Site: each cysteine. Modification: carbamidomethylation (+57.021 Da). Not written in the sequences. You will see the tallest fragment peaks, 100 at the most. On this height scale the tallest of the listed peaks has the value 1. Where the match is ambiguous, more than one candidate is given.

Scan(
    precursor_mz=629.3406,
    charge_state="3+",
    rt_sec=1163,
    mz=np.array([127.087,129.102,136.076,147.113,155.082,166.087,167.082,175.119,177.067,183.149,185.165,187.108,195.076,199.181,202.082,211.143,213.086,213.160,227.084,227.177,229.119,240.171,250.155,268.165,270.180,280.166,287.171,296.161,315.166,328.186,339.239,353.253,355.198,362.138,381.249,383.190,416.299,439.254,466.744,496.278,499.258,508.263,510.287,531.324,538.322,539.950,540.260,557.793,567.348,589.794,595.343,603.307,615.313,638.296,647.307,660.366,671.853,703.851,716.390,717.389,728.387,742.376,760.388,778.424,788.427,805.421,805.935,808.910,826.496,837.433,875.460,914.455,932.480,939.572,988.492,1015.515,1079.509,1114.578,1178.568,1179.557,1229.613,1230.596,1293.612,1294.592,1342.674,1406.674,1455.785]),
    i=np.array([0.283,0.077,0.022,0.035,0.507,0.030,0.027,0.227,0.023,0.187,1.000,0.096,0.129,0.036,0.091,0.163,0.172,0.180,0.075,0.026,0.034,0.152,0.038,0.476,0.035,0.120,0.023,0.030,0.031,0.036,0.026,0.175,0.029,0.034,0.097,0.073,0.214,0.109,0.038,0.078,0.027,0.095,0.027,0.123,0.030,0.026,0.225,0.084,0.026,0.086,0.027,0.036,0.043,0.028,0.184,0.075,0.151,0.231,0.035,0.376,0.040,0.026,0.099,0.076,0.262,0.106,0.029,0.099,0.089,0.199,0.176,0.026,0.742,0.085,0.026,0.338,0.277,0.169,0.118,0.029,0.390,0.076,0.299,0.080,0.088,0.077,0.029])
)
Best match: LVGPLIDVM[Oxidation]GSAGEDLKR
Confidence: 0.99
Chemical formula: C81H140N22O27S; Error: +1.1 ppm; Explained intensity: 78%; Bond coverage: 15 of 17; Stretches of unproven order: L1-V2, L16-K17
Identified fragments:
127.087 → internal GP-28
155.082 → internal GP
175.119 → y1
183.149 → internal PL-28
185.165 → a2
199.181 → internal LI-28
211.143 → internal PL
213.160 → b2
227.177 → internal LI
229.119 → internal ID
268.165 → internal GPL
270.180 → b3
328.186 → internal IDV
362.138 → internal DVM[Oxidation]
381.249 → internal GPLI
416.299 → y3
439.254 → internal PLID
466.744 → y9^2+
508.263 → y10-64^2+
531.324 → y4
538.322 → internal PLIDV
540.260 → y10^2+
557.793 → y11-64^2+
589.794 → y11^2+
615.313 → y12-64^2+
638.296 → y12-18^2+
647.307 → y12^2+
660.366 → y5
671.853 → y13-64^2+
703.851 → y13^2+
717.389 → y6
760.388 → y14^2+
788.427 → y7
808.910 → y15^2+
837.433 → y16^2+
875.460 → y8
914.455 → y9-18
932.480 → y9
1015.515 → y10-64
1079.509 → y10
1114.578 → y11-64
1178.568 → y11
1229.613 → y12-64
1293.612 → y12
1406.674 → y13
1455.785 → y14-64

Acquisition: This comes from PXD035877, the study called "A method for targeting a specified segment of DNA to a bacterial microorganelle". Species: Escherichia coli. Sample conditions: strain: JW0336 (Keio collection, lacI deletion); material: affinity-purified Pdu microcompartments; treatment: L-arabinose induction; dose: 0.4% L-arabinose; time: 1 h induction; medium: M9 minimal medium with 0.2% glucose; extract: SDS-PAGE gel band tryptic digest; method: nanoLC C18, solariX XR FT-ICR, HCD MS/MS. Digestion of the proteins employed trypsin. Fragmentation = HCD.